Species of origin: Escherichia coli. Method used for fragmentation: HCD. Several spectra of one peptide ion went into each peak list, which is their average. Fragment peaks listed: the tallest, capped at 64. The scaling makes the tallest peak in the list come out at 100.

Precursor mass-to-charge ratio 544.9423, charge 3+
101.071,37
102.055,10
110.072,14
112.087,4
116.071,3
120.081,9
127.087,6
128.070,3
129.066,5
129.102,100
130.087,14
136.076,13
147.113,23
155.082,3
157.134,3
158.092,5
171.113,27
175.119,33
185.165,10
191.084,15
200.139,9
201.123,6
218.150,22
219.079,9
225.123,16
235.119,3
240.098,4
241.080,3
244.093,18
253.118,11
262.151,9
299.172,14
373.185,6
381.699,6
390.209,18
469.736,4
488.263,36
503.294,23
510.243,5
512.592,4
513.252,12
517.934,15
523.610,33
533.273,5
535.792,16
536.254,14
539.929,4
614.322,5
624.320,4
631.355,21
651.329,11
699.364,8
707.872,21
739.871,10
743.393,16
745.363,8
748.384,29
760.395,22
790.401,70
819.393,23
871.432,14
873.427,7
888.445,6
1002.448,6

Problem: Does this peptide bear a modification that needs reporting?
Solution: Yes. What should be reported: oxidation on M1.

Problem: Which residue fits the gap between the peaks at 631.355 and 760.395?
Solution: The interval measures 129.040 and matches glutamate (E), residue mass 129.043.

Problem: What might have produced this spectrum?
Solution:
* M[Oxidation]ALRQEQEQLQSR (99%)

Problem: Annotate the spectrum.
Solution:
101.071 immonium Q
102.055 immonium E
112.087 immonium R-NH3
155.082 b2-CH4SO+
158.092 y1-NH3+
175.119 y1+
191.084 a2+
219.079 b2+
262.151 y2+
373.185 b6++
390.209 y3+
488.263 b4+
503.294 y4+
523.610 parent-CH4SO+++
614.322 y5-NH3+
631.355 y5+
651.329 y10++
699.364 y11-NH3++
707.872 y11++
743.393 y12++
745.363 b6+
760.395 y6+
871.432 y7-NH3+
873.427 b7+
888.445 y7+
1002.448 b8+